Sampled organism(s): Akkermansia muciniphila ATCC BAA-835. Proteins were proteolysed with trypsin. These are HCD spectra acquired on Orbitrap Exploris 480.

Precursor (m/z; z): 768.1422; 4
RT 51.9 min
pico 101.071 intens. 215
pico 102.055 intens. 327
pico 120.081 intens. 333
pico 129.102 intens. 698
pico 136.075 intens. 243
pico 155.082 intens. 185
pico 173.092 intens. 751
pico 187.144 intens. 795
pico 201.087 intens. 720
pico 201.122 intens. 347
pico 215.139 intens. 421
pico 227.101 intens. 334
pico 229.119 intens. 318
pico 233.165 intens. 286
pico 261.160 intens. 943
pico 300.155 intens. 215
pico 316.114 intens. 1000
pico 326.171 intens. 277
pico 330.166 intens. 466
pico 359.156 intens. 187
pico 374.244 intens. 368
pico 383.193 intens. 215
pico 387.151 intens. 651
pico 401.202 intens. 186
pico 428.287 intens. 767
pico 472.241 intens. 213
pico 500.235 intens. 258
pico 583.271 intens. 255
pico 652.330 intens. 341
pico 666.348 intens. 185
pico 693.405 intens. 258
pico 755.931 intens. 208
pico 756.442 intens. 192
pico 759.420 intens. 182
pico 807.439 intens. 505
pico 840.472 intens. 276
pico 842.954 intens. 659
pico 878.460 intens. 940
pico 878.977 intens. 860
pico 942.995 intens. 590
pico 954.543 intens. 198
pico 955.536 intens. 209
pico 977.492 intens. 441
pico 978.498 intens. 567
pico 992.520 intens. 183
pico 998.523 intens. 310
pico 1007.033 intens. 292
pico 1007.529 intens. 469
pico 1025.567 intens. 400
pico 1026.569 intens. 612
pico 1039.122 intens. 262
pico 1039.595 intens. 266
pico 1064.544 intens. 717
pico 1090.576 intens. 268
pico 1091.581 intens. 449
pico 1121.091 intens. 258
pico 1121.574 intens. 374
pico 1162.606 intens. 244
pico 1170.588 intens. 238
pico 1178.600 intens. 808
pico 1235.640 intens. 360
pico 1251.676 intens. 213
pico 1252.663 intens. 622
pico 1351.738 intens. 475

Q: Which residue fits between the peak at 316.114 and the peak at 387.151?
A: gap=71.037; residue=alanine (A); residue mass=71.037

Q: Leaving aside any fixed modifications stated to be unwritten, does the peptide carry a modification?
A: No.

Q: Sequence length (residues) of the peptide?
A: 28 residues long.

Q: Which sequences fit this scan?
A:
1. AEDALTLDLDQEAACALMNKLFHQPALK	very high, 99%

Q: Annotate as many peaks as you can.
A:
b3: 316.114
y21 2+: 1178.600
y4: 428.287
a2: 173.092
b2: 201.087
y19 2+: 1064.544
y1-H2O: 129.102
y15 2+: 842.954
b4: 387.151
y17 2+: 942.995
y14 2+: 807.439
y18 2+ 13C: 1007.529
int TLD: 330.166
imm F: 120.081
imm E: 102.055
y18 2+: 1007.033
y7: 840.472
b5: 500.235
y6: 693.405
b6-H2O: 583.271
int DAL: 300.155
imm Q: 101.071
a5: 472.241
y13 2+: 755.931
a4: 359.156
int DALT: 401.202

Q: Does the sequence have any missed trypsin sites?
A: Count: 1. Location: after K20.

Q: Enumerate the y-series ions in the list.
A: y4, y6, y7, y13, y14, y15, y17, y18, y19 and y21.